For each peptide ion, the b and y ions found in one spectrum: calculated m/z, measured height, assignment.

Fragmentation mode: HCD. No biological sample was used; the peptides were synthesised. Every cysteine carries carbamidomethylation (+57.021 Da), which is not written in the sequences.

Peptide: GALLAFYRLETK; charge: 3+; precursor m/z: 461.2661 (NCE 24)
mz 129.066 intens 80 <b2>
mz 147.113 intens 30 <y1>
mz 242.150 intens 180 <b3>
mz 248.160 intens 160 <y2>
mz 355.234 intens 20 <b4>
mz 405.229 intens 20 <y6++>
mz 478.764 intens 150 <y7++>
mz 514.282 intens 939 <y8++>
mz 570.824 intens 999 <y9++>
mz 627.366 intens 619 <y10++>
mz 646.388 intens 10 <y5>
mz 809.452 intens 30 <y6>
mz 956.520 intens 40 <y7>
mz 1027.557 intens 50 <y8>